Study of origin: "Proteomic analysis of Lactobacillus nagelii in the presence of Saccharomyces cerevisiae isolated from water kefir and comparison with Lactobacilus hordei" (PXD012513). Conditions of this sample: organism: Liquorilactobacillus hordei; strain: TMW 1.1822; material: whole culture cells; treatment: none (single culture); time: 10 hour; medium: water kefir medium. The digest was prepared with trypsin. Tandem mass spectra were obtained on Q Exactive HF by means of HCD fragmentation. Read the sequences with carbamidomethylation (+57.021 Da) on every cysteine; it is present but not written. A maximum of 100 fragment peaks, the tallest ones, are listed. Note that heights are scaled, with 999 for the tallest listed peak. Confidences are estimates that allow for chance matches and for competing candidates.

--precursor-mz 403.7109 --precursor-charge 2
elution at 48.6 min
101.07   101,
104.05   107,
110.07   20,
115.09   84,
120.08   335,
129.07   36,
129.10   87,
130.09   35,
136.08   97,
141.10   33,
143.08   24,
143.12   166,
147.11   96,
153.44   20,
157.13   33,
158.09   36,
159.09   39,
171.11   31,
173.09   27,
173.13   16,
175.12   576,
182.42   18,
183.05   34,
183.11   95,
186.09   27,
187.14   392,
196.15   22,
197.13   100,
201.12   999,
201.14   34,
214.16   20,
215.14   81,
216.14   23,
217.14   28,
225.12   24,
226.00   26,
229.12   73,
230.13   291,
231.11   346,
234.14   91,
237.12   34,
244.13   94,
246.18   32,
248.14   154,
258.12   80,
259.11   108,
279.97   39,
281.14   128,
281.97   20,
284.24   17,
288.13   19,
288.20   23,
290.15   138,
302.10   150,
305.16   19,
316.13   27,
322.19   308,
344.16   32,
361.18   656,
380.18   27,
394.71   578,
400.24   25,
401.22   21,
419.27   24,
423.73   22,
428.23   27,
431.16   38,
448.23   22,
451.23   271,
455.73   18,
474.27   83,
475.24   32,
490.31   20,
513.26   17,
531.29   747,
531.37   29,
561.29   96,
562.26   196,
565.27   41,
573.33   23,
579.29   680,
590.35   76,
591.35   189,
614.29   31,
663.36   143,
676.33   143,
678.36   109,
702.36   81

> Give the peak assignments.
y1 at 175.12, y2 at 290.15, y3 at 361.18, y4 at 474.27, y5 at 531.29, y6 at 678.36, y1-NH3 at 158.09, y3-NH3 at 344.16, b2-H2O at 258.12, b2-NH3 at 259.11, b3-NH3 at 316.13, b4-H2O at 428.23, b6-H2O at 614.29, a1 at 101.07, a2 at 248.14, a3 at 305.16, precursor-H2O++ at 394.71, Imm-F at 120.08

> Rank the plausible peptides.
1. QFGLADR, 0.99

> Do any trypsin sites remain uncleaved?
None.

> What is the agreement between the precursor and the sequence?
That is an error of -1.2 ppm, since the calculated m/z is 403.7114.

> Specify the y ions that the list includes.
y1, y2, y3, y4, y5 and y6.